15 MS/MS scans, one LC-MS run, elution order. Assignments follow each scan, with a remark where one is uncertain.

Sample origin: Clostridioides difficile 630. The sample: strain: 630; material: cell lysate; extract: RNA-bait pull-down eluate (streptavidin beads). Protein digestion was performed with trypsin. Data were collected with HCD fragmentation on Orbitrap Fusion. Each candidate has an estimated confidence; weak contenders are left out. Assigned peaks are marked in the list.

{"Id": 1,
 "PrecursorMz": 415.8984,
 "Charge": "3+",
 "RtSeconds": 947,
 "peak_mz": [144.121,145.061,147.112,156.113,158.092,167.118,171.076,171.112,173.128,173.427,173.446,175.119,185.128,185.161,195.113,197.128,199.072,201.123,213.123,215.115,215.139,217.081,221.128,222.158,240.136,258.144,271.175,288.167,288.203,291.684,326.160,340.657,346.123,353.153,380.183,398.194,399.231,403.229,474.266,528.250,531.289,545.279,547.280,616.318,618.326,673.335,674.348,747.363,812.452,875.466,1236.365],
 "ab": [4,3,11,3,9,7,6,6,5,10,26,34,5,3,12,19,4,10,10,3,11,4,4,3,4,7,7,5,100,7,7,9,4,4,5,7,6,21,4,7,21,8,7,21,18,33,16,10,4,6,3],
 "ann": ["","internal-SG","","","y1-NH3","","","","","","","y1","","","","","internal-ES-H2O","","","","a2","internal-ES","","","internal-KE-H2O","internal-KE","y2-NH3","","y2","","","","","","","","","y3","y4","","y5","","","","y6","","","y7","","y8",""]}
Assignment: ELKKESGADLR (secure)
Molecular formula: C52H92N16O19
Cleavages seen: 8 of 10
Organism: Clostridioides difficile
Measured neutral mass: 1244.673 Da

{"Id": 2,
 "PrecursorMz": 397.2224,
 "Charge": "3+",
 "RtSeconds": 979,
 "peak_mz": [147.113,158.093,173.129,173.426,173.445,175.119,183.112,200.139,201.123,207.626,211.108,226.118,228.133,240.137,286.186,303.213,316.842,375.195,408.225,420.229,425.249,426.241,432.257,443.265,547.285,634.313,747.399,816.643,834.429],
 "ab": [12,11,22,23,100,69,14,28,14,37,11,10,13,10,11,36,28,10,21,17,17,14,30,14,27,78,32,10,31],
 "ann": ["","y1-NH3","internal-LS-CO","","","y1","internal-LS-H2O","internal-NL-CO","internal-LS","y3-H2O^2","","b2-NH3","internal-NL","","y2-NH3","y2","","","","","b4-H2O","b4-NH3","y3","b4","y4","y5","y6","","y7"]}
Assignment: KNLSISDEKR (secure)
Molecular formula: C49H88N16O18
Cleavages seen: 7 of 9
Organism: Clostridioides difficile
Measured neutral mass: 1188.645 Da

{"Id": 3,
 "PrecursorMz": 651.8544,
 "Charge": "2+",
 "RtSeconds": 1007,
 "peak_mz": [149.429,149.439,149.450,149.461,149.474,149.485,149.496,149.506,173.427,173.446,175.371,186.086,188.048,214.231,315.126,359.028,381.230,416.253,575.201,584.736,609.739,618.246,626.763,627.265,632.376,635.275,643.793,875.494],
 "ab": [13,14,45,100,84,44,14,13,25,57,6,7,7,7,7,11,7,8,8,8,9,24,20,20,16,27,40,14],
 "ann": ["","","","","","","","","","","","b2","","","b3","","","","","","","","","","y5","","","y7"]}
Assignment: GQEIDKSKIER (probable)
Molecular formula: C54H95N17O20
Cleavages seen: 4 of 10
Organism: Clostridioides difficile
Measured neutral mass: 1301.694 Da

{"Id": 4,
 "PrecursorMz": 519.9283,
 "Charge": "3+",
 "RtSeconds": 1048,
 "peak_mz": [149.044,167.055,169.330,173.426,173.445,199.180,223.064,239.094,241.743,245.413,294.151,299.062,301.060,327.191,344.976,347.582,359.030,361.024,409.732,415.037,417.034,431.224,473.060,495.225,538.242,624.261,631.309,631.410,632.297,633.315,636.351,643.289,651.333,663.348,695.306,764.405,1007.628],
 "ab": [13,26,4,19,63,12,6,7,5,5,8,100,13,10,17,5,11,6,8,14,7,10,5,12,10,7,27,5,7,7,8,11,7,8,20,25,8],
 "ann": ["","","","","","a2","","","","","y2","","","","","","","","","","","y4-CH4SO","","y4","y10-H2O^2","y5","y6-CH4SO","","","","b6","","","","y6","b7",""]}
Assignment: LLTHGNQVAESNM(ox)K (probable)
Molecular formula: C64H108N20O23S
Cleavages seen: 6 of 13
Organism: Clostridioides difficile
Measured neutral mass: 1556.763 Da

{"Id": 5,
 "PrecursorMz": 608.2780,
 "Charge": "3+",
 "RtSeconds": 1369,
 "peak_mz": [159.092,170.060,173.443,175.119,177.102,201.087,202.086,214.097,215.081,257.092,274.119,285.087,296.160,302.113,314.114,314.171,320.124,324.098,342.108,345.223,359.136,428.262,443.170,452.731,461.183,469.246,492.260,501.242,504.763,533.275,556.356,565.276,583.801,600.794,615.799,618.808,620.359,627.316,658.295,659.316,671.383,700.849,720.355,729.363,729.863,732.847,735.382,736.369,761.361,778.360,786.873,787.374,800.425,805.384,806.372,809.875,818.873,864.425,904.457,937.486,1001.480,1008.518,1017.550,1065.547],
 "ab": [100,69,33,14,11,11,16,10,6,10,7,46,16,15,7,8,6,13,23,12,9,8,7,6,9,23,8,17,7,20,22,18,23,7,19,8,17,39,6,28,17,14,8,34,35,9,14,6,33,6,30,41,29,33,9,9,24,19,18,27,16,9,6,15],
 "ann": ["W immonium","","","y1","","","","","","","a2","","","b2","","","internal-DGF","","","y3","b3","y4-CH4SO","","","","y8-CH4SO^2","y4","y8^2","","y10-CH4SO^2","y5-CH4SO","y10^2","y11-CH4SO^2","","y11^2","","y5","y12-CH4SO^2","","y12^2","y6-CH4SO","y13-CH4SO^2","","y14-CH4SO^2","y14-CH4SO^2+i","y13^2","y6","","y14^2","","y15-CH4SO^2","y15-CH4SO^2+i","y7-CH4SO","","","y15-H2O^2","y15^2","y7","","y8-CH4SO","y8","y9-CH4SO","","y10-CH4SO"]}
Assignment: WDGFSTGAHEDKM(ox)GIR (secure)
Molecular formula: C78H115N23O26S
Cleavages seen: 13 of 15
Organism: Clostridioides difficile
Measured neutral mass: 1821.812 Da

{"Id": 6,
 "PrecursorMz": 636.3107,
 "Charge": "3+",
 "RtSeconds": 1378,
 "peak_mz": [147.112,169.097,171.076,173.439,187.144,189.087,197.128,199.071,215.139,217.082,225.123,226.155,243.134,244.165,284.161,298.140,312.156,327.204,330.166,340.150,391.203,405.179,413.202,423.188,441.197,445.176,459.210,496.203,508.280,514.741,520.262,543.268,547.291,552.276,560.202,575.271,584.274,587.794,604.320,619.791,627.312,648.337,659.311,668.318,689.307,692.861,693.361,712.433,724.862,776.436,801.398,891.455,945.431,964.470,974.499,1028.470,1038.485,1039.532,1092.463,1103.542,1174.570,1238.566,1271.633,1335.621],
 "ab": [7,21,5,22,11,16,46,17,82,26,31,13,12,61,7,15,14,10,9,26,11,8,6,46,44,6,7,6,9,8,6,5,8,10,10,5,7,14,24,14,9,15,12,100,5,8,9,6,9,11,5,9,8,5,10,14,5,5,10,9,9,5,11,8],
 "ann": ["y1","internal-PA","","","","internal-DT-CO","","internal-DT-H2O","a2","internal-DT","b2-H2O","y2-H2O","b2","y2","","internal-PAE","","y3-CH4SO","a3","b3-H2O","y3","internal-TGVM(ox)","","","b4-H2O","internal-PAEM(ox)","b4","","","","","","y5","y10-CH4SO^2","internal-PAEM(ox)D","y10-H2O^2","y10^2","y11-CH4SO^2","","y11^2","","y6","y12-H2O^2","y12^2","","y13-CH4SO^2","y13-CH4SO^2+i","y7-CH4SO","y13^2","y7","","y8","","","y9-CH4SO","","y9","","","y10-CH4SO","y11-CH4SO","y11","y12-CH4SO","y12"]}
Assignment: ELDTLPAEM(ox)DKTGVM(ox)PK (secure)
Molecular formula: C80H135N19O30S2
Cleavages seen: 13 of 16
Organism: Clostridioides difficile
Measured neutral mass: 1905.910 Da

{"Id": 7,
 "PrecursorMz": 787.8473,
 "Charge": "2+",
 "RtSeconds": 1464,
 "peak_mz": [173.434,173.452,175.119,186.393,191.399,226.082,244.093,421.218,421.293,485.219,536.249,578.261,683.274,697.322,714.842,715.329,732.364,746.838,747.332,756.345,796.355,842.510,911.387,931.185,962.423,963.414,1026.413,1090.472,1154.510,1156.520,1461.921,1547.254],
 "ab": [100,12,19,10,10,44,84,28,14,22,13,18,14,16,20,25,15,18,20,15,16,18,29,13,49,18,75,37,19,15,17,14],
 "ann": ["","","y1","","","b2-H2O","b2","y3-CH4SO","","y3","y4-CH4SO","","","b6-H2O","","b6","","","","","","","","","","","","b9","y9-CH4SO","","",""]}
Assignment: ENLKDDLM(ox)DYM(ox)R (probable)
Molecular formula: C64H103N17O25S2
Cleavages seen: 4 of 11
Organism: Clostridioides difficile
Measured neutral mass: 1573.680 Da

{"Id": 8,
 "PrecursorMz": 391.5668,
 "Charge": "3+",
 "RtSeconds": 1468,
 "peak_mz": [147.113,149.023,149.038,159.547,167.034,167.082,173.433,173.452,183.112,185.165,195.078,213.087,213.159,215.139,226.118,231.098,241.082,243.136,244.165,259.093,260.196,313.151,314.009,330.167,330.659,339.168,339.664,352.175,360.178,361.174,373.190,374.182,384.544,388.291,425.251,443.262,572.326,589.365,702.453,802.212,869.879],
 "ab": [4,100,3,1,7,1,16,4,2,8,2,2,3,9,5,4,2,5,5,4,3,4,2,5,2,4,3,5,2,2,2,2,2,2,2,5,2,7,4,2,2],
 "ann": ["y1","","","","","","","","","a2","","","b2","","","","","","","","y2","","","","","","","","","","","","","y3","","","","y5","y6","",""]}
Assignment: VLEELSNKLK (probable)
Molecular formula: C52H93N13O17
Cleavages seen: 6 of 9
Organism: Clostridioides difficile
Measured neutral mass: 1171.679 Da

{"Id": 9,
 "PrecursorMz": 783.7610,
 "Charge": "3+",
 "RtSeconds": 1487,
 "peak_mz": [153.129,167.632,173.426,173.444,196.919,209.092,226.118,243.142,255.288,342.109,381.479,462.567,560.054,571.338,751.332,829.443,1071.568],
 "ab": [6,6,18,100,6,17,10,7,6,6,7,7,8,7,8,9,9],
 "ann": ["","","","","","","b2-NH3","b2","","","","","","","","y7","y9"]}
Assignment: NKLEIVHTTEIIENEDKPVK (uncertain)
Measured neutral mass: 2348.261 Da

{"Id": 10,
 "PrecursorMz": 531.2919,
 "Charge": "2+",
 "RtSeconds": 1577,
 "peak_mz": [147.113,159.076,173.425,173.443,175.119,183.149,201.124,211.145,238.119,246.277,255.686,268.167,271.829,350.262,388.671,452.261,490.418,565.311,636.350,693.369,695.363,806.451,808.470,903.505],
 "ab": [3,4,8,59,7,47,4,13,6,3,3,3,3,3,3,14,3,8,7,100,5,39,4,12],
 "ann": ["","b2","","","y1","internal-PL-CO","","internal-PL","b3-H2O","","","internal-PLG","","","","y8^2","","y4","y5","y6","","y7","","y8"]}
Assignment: GTPLGAYNIR (secure)
Molecular formula: C47H76N14O14
Cleavages seen: 6 of 9
Organism: Clostridioides difficile
Measured neutral mass: 1060.569 Da

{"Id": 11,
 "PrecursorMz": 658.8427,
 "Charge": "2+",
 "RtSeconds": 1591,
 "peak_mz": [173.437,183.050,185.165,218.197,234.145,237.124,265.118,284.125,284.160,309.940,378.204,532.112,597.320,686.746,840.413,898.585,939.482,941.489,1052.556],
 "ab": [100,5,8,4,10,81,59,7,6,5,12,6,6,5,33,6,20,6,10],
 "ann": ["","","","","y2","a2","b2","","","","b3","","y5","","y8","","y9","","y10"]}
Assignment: TYIVGGEYSISK (probable)
Molecular formula: C60H93N13O20
Cleavages seen: 5 of 11
Organism: Clostridioides difficile
Measured neutral mass: 1315.671 Da

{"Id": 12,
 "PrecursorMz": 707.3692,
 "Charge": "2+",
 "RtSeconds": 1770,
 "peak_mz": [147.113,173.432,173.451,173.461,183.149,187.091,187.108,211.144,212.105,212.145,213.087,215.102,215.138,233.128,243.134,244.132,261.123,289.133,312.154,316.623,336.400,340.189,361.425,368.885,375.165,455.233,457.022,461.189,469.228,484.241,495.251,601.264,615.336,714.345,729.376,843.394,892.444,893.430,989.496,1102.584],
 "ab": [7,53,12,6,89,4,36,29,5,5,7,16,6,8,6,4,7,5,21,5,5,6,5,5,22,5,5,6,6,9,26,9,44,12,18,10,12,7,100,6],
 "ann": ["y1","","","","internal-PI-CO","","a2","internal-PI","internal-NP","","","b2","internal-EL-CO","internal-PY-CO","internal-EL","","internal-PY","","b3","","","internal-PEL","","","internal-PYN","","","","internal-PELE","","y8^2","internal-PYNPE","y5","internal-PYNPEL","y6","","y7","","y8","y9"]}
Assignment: DVPIPYNPELEK (secure)
Molecular formula: C65H100N14O21
Cleavages seen: 7 of 11
Organism: Clostridioides difficile
Measured neutral mass: 1412.724 Da

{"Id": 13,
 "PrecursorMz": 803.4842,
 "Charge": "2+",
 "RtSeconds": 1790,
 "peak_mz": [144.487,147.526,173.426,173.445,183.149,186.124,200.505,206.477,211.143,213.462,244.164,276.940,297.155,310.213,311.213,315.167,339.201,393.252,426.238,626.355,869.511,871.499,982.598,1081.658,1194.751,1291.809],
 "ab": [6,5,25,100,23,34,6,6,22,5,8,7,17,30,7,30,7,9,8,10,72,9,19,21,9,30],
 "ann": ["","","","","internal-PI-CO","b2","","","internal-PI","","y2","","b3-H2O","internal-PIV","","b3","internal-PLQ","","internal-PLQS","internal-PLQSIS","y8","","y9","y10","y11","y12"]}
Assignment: GKEPIVIPLQSISPK (secure)
Molecular formula: C74H128N18O21
Cleavages seen: 7 of 14
Organism: Clostridioides difficile
Measured neutral mass: 1604.954 Da

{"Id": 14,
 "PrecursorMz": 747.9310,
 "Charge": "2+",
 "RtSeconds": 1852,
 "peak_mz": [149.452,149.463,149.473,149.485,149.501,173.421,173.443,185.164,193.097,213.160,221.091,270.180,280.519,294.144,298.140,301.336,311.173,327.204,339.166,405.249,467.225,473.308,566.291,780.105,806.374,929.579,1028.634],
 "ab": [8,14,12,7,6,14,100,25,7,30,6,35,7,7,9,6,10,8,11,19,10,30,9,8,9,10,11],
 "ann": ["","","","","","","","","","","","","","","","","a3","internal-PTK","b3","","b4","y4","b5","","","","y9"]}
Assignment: (pyro)-QNIQVETLLPTKK (probable)
Molecular formula: C67H115N17O21
Cleavages seen: 4 of 12
Organism: Clostridioides difficile
Measured neutral mass: 1493.847 Da

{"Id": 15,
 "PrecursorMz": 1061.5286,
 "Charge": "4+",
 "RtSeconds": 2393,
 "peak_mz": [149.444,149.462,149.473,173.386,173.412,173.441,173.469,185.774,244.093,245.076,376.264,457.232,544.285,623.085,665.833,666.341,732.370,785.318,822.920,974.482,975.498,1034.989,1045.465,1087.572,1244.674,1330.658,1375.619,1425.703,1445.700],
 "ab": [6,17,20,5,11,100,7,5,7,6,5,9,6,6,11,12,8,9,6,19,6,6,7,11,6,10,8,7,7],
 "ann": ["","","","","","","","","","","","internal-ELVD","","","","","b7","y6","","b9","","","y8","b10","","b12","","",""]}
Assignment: TPGDLTFEIINELVDEIVVVEETEIAESILFM(ox)M(ox)ESQK (uncertain)
Measured neutral mass: 4242.085 Da